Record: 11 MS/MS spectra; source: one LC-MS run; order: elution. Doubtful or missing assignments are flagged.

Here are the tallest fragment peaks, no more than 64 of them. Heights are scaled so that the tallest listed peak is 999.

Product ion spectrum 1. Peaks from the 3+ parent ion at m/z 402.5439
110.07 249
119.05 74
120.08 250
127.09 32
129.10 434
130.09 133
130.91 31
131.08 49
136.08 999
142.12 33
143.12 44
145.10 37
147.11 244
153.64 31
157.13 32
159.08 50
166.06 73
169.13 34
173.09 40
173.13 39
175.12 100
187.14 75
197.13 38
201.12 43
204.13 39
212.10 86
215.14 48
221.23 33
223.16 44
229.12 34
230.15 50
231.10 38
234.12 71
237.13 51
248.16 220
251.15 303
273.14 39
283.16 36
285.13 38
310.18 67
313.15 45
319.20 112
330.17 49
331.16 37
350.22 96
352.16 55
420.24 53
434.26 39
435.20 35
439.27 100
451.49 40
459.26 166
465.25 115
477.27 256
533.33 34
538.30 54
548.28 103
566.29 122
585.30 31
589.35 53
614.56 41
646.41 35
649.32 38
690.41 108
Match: LHVDTYGTATK
Confidence: near certain
Next best: none
Theoretical neutral mass: 1204.6088 Da; Precursor neutral mass: 1204.610 Da; Specificity: one end was not made by the enzyme
Interpreted peaks: 110.07 (immonium H), 129.10 (y1-H2O+), 130.09 (y1-NH3+), 131.08 (GT-CO internal), 136.08 (immonium Y), 145.10 (TA-CO internal), 147.11 (y1+), 159.08 (GT internal), 173.09 (TA internal), 223.16 (a2+), 230.15 (y2-H2O+), 237.13 (HV internal), 248.16 (y2+), 251.15 (b2+), 319.20 (y3+), 331.16 (GTAT internal), 350.22 (b3+), 352.16 (HVD internal), 420.24 (y4+), 459.26 (y5-H2O+), 465.25 (b4+), 477.27 (y5+), 538.30 (a5+), 548.28 (b5-H2O+), 566.29 (b5+)

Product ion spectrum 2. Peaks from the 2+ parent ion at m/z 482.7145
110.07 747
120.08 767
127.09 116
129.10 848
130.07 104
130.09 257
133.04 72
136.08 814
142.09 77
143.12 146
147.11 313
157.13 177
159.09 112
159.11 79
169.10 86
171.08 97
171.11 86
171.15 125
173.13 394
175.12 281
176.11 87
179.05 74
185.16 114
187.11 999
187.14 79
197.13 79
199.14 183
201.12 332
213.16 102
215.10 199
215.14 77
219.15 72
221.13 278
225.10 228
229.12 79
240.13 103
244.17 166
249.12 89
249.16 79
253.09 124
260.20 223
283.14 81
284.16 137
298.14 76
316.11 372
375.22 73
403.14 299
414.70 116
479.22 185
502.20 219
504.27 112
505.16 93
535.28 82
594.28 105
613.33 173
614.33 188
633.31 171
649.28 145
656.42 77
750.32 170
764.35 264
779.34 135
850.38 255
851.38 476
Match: DVTFVSHC(+57.02)
Confidence: very likely
Next best: none
Theoretical neutral mass: 963.4120 Da; Source protein: Glutamine--fructose-6-phosphate aminotransferase [isomerizing] (GFA1, P14742); Taxon: Saccharomyces cerevisiae; Precursor neutral mass: 963.414 Da; Specificity: one end was not made by the enzyme
Interpreted peaks: 110.07 (immonium H), 120.08 (immonium F), 133.04 (immonium C(cam)), 179.05 (y1+), 187.11 (a2+), 215.10 (b2+), 298.14 (b3-H2O+), 316.11 (y2+), 403.14 (y3+), 502.20 (y4+), 649.28 (y5+), 750.32 (y6+)

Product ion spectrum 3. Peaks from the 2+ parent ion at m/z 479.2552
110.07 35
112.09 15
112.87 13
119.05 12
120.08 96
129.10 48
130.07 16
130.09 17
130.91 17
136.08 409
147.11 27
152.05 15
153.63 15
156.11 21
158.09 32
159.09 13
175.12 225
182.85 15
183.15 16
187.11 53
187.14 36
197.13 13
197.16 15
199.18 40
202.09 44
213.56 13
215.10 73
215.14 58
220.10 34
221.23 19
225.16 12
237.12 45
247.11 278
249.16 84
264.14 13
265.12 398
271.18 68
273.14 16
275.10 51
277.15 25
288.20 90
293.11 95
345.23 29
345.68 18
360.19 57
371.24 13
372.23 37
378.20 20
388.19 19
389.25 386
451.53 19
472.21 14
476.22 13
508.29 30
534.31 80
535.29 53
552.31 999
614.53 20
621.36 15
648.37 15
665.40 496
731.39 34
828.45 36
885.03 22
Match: EYIYTLR
Confidence: near certain
Next best: none
Theoretical neutral mass: 956.4967 Da; Precursor neutral mass: 956.496 Da; Specificity: one end was not made by the enzyme
Interpreted peaks: 112.09 (immonium R-NH3), 136.08 (immonium Y), 158.09 (y1-NH3+), 175.12 (y1+), 187.14 (TL-CO internal), 197.13 (TL-H2O internal), 215.14 (TL internal), 249.16 (YI-CO internal), 265.12 (a2+), 271.18 (y2-NH3+), 275.10 (b2-H2O+), 277.15 (YI internal), 288.20 (y2+), 293.11 (b2+), 371.24 (y3-H2O+), 372.23 (y3-NH3+), 378.20 (a3+), 388.19 (b3-H2O+), 389.25 (y3+), 534.31 (y4-H2O+), 535.29 (y4-NH3+), 552.31 (y4+), 648.37 (y5-NH3+), 665.40 (y5+)

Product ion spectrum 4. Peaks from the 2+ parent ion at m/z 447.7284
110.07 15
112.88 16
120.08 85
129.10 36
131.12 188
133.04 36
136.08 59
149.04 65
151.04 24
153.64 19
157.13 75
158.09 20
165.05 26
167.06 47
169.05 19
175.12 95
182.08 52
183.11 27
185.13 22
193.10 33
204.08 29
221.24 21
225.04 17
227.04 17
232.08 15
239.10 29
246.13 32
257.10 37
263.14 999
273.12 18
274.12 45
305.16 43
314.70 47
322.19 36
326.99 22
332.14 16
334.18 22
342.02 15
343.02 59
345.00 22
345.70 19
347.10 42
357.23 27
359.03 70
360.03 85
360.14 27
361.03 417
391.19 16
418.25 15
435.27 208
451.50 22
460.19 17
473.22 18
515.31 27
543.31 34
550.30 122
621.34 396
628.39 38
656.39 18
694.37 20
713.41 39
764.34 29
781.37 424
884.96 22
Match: LC(+57.02)ADLFR
Confidence: near certain
Next best: none
Theoretical neutral mass: 893.4429 Da; Precursor neutral mass: 893.442 Da; Specificity: one end was not made by the enzyme
Interpreted peaks: 120.08 (immonium F), 133.04 (immonium C(cam)), 158.09 (y1-NH3+), 175.12 (y1+), 246.13 (a2+), 274.12 (b2+), 305.16 (y2-NH3+), 322.19 (y2+), 347.10 (C(+57.02)AD internal), 391.19 (y6++), 418.25 (y3-NH3+), 435.27 (y3+), 460.19 (b4+), 550.30 (y4+), 621.34 (y5+), 764.34 (y6-NH3+), 781.37 (y6+)

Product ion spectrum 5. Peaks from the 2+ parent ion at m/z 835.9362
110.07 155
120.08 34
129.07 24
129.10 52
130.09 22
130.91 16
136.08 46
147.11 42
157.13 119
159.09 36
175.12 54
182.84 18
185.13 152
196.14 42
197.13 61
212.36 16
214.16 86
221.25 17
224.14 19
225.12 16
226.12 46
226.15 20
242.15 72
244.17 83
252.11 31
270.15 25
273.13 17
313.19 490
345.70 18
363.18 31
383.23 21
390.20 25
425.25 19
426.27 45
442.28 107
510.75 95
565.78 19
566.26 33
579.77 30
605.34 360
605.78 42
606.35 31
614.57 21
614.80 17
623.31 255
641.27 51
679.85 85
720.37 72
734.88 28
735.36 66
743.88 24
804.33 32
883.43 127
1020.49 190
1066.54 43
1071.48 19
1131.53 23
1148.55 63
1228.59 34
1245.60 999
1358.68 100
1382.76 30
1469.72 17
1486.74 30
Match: AIQLPQHYDYPGLR
Confidence: near certain
Next best: none
Theoretical neutral mass: 1669.8576 Da; Source protein: Sulfate adenylyltransferase (MET3, P08536); Taxon: Saccharomyces cerevisiae; Precursor neutral mass: 1669.858 Da; Specificity: one end was not made by the enzyme
Interpreted peaks: 110.07 (immonium H), 136.08 (immonium Y), 157.13 (a2+), 175.12 (y1+), 185.13 (b2+), 214.16 (IQ-CO internal), 226.12 (PQ internal), 242.15 (IQ internal), 313.19 (b3+), 363.18 (PQH internal), 425.25 (y4-NH3+), 426.27 (b4+), 442.28 (y4+), 510.75 (y8++), 565.78 (y9-H2O++), 566.26 (y9-NH3++), 605.34 (y5+), 614.80 (y10-NH3++), 623.31 (y10++), 641.27 (PQHYD internal), 679.85 (y11++), 720.37 (y6+), 734.88 (y12-H2O++), 735.36 (y12-NH3++), 743.88 (y12++), 804.33 (PQHYDY internal), 883.43 (y7+), 1020.49 (y8+), 1066.54 (b9+), 1131.53 (y9-NH3+), 1148.55 (y9+), 1228.59 (y10-NH3+), 1245.60 (y10+), 1358.68 (y11+), 1469.72 (y12-NH3+), 1486.74 (y12+)

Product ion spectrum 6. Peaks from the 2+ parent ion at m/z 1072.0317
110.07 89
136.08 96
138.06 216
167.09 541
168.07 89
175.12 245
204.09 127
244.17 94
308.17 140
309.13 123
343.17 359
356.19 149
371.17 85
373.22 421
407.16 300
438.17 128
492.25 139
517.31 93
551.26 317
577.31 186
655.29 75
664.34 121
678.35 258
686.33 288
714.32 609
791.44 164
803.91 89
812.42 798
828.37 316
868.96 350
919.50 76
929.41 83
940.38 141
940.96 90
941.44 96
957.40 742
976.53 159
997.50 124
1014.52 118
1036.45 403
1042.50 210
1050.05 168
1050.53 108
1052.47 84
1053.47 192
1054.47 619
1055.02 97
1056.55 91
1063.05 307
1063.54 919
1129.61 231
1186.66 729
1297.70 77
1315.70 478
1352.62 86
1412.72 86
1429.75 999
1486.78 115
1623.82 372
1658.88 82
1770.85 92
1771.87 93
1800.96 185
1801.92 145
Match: YGADIH(+57.02)NELPGQITGFPTR
Confidence: likely
Next best: none
Precursor neutral mass: 2142.049 Da
Interpreted peaks: 110.07 (immonium H), 136.08 (immonium Y), 175.12 (y1+), 308.17 (IH(+57.02) internal), 309.13 (H(+57.02)N internal), 356.19 (y3-NH3+), 373.22 (y3+), 407.16 (b4+), 438.17 (H(+57.02)NE internal), 551.26 (IH(+57.02)NE internal), 577.31 (y5+), 686.33 (a6+), 714.32 (b6+), 791.44 (y7+), 803.91 (y14-NH3++), 812.42 (y14++), 828.37 (b7+), 868.96 (y15++), 919.50 (y8+), 929.41 (a8+), 940.38 (b8-NH3+), 957.40 (b8+), 976.53 (y9+), 1053.47 (b9-NH3+), 1056.55 (y10-NH3+), 1186.66 (y11+), 1297.70 (y12-H2O+), 1315.70 (y12+), 1352.62 (b12+), 1412.72 (y13-NH3+), 1429.75 (y13+), 1623.82 (y14+), 1770.85 (b16+)

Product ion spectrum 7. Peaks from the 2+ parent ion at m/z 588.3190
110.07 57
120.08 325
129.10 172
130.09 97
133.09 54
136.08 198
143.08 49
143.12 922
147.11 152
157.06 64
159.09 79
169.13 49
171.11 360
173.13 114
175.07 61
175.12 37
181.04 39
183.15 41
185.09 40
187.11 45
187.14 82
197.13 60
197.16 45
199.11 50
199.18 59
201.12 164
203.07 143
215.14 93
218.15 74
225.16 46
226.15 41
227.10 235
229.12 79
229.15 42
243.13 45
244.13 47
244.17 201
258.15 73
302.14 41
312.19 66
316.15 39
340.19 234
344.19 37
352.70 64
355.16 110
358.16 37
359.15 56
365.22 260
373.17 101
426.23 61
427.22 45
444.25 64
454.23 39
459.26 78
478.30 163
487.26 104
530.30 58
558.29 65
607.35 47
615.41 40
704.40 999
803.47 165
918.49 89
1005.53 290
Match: GLSDVPEIFAK
Confidence: near certain
Next best: none
Theoretical neutral mass: 1174.6234 Da; Source protein: Alcohol dehydrogenase 5 (ADH5, P38113); Taxon: Saccharomyces cerevisiae; Precursor neutral mass: 1174.623 Da; Specificity: one end was not made by the enzyme
Interpreted peaks: 120.08 (immonium F), 129.10 (y1-H2O+), 130.09 (y1-NH3+), 143.12 (a2+), 147.11 (y1+), 169.13 (VP-CO internal), 171.11 (b2+), 175.07 (SD-CO internal), 197.13 (VP internal), 199.11 (PE-CO internal), 201.12 (y2-NH3+), 203.07 (SD internal), 215.14 (EI-CO internal), 218.15 (y2+), 227.10 (PE internal), 243.13 (EI internal), 258.15 (b3+), 302.14 (SDV internal), 316.15 (LSD internal), 340.19 (PEI internal), 352.70 (y6++), 355.16 (b4-H2O+), 365.22 (y3+), 373.17 (b4+), 454.23 (b5-H2O+), 478.30 (y4+), 487.26 (PEIF internal), 558.29 (PEIFA internal), 607.35 (y5+), 704.40 (y6+), 803.47 (y7+), 918.49 (y8+), 1005.53 (y9+)

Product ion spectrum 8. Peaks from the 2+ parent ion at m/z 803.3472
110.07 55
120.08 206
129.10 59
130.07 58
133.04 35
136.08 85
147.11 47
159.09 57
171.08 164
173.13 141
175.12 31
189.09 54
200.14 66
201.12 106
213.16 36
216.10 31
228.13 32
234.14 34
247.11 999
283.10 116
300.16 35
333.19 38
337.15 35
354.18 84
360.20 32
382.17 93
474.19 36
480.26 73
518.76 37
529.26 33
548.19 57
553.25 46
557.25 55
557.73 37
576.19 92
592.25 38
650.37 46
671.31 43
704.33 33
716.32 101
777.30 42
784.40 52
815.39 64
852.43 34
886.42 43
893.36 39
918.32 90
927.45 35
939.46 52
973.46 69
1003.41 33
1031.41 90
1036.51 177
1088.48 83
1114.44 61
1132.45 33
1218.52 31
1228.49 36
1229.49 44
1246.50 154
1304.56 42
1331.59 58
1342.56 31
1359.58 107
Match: YC(+57.02)DHPMNLTNLPM
Confidence: near certain
Next best: none
Theoretical neutral mass: 1604.6786 Da; Source protein: Histone demethylase JHD2 (JHD2, P47156); Taxon: Saccharomyces cerevisiae; Precursor neutral mass: 1604.680 Da; Specificity: one end was not made by the enzyme
Interpreted peaks: 110.07 (immonium H), 133.04 (immonium C(cam)), 136.08 (immonium Y), 200.14 (NL-CO internal), 216.10 (TN internal), 228.13 (NL internal), 247.11 (y2+), 360.20 (y3+), 548.19 (a4+), 557.73 (b9-H2O++), 576.19 (b4+), 671.31 (PMNLTN internal), 784.40 (y7-H2O+), 918.32 (b7+), 1003.41 (a8+), 1031.41 (b8+), 1114.44 (b9-H2O+), 1132.45 (b9+), 1228.49 (b10-H2O+), 1229.49 (b10-H2O+ M+1), 1246.50 (b10+), 1331.59 (a11+), 1342.56 (b11-NH3+), 1359.58 (b11+)

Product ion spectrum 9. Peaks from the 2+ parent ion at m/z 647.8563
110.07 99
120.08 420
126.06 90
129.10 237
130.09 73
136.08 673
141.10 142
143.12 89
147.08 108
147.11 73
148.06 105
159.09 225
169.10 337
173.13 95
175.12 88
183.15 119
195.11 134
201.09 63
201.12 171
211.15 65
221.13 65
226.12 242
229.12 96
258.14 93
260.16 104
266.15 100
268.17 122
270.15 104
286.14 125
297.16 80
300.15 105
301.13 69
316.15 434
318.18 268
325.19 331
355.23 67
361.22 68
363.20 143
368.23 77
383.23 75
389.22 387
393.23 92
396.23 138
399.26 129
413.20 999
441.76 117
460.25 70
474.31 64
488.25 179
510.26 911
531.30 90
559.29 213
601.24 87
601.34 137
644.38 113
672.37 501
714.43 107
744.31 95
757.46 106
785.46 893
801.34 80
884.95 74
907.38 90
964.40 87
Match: APQVYILPPPAE
Confidence: near certain
Next best: none
Theoretical neutral mass: 1293.6969 Da; Precursor neutral mass: 1293.698 Da; Specificity: one end was not made by the enzyme
Interpreted peaks: 136.08 (immonium Y), 141.10 (a2+), 148.06 (y1+), 169.10 (b2+), 183.15 (LP-CO internal), 195.11 (PP internal), 201.09 (y2-H2O+), 211.15 (LP internal), 226.12 (PQ internal), 266.15 (PPA internal), 297.16 (b3+), 316.15 (y3+), 325.19 (PQV internal), 363.20 (PPPA internal), 368.23 (a4+), 396.23 (b4+), 413.20 (y4+), 488.25 (PQVY internal), 510.26 (y5+), 531.30 (a5+), 559.29 (b5+), 644.38 (a6+), 672.37 (b6+), 757.46 (a7+), 785.46 (b7+)

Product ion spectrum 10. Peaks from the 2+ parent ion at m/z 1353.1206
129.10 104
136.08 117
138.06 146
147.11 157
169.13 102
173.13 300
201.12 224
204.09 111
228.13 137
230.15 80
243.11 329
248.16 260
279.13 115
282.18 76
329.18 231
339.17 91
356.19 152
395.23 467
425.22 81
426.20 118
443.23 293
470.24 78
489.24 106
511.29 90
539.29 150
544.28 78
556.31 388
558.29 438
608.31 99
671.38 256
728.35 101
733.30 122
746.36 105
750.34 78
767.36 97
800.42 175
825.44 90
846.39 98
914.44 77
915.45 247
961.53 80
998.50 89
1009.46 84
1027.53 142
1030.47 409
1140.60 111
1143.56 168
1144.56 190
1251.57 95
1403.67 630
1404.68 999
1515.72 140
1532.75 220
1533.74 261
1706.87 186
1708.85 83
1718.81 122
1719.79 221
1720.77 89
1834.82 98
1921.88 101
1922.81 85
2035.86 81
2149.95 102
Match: SIQNLNNSDGEEPYIDDELYFTK with an M+1 precursor
Confidence: very likely
Next best: none
Theoretical neutral mass: 2703.2188 Da; Source protein: Histone demethylase JHD2 (JHD2, P47156); Taxon: Saccharomyces cerevisiae; Precursor neutral mass: 2704.227 Da (M+1 peak)
Interpreted peaks: 129.10 (y1-H2O+), 136.08 (immonium Y), 147.11 (y1+), 173.13 (a2+), 201.12 (b2+), 228.13 (NL internal), 230.15 (y2-H2O+), 243.11 (QN internal), 248.16 (y2+), 329.18 (b3+), 356.19 (IQN internal), 395.23 (y3+), 425.22 (b4-H2O+), 426.20 (b4-NH3+), 443.23 (b4+), 489.24 (PYID internal), 539.29 (b5-NH3+), 556.31 (b5+), 558.29 (y4+), 671.38 (y5+), 733.30 (PYIDDE internal), 767.36 (b7-NH3+), 800.42 (y6+), 915.45 (y7+), 1030.47 (y8+), 1143.56 (y9+), 1144.56 (y9+ M+1), 1403.67 (y11+), 1404.68 (y11+ M+1)

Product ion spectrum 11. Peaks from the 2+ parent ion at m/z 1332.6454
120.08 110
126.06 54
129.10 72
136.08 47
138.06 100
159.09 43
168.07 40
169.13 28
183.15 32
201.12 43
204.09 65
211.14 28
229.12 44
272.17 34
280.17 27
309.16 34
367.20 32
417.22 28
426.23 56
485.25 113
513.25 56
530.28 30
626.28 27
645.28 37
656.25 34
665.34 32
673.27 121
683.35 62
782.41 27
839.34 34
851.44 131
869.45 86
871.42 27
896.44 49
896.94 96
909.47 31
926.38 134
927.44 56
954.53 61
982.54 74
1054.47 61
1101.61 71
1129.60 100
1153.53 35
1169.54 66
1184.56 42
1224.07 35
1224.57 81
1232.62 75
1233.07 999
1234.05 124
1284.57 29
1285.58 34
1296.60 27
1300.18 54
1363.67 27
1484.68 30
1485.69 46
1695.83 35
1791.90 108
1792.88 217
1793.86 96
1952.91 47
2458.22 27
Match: VVPPNGFC(+57.02)PPLSIDMENFTFQPR with an M+2 precursor
Confidence: toss-up
Next best: VVPPN(+0.98)GFC(+57.02)PPLSIDMENFTFQPR with an M+1 precursor (toss-up)
The extra dalton could be deamidation or an isotope peak.
Source protein: Histone demethylase JHD2 (JHD2, P47156); Taxon: Saccharomyces cerevisiae; Precursor neutral mass: 2663.276 Da (M+2 peak)
Interpreted peaks (top candidate): 120.08 (immonium F), 272.17 (y2+), 530.28 (y4-NH3+), 871.42 (b8+), 896.44 (y15++), 896.94 (y15++ M+1), 909.47 (y7+), 1169.54 (y9+), 1224.07 (y21-NH3++), 1224.57 (y21-NH3++ M+1), 1284.57 (y10+), 1285.58 (y10+ M+1), 1484.68 (y12+), 1485.69 (y12+ M+1), 1791.90 (y15+)

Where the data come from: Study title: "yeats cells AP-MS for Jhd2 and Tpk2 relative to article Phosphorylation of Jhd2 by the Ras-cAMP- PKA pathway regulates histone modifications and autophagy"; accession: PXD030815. The sample under study is from Saccharomyces cerevisiae. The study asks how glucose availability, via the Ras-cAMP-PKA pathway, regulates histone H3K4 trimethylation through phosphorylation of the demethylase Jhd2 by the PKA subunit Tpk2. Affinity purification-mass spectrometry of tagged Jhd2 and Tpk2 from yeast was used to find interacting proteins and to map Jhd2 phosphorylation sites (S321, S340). The sample: material: affinity-purified protein complexes from cell lysate; medium: YPD rich medium; time: grown to OD600 1.0; extract: anti-FLAG or IgG bead affinity purification, on-bead trypsin digest. The digest was prepared with trypsin. MS2 spectra: HCD, acquired on Q Exactive HF.